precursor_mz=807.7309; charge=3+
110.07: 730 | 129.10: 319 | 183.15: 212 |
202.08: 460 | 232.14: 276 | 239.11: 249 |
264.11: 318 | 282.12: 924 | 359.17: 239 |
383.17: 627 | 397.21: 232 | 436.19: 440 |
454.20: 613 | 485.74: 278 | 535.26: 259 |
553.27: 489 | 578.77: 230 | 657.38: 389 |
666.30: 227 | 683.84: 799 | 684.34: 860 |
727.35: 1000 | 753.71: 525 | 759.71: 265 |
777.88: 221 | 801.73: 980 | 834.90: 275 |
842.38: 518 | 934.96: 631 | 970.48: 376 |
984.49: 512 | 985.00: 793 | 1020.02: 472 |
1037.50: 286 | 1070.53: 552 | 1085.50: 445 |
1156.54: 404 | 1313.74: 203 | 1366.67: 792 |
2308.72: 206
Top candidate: SGHTAVSLNTSPLADKDGGFAYGR
Chance of being right: 99%
Modifications: none | Theoretical neutral mass: 2420.1721 Da | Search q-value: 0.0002 | Protein match: FOG: RCC1 domain (A0A0F7SFM5) | Protein positions: 552-575 | Order taken from the database: S1-G2, S7-L8, T10-S11, P12-L13, G18-Y22, G23-R24
Peak identities: 110.07 (H immonium); 232.14 (y2); 239.11 (internal-HT); 264.11 (b3-H2O); 282.12 (b3); 383.17 (b4); 397.21 (internal-PLAD); 436.19 (b5-H2O); 454.20 (b5); 485.74 (y9^2); 535.26 (b6-H2O); 553.27 (b6); 578.77 (y11^2); 683.84 (y13^2); 684.34 (y13^2 13C); 727.35 (y7); 759.71 (y22^3); 777.88 (y15^2); 801.73 (prec-H2O^3); 834.90 (y16^2); 842.38 (y8); 934.96 (y18^2); 970.48 (y9); 984.49 (y19^2); 985.00 (y19^2 13C); 1020.02 (y20^2); 1037.50 (b11-H2O); 1070.53 (y21^2); 1085.50 (y10); 1156.54 (y11); 1366.67 (y13)

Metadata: The sample was sourced from Phaffia rhodozyma. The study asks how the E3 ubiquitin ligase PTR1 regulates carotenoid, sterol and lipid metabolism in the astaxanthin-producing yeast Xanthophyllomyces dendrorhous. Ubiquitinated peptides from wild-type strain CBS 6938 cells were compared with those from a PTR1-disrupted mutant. Sample conditions: strain: CBS 6938; material: cells; time: 12 h culture; extract: K-ε-GG ubiquitin remnant peptide enrichment. For digestion, trypsin was used. Fragmentation was carried out by HCD, with Q Exactive HF-X as the instrument.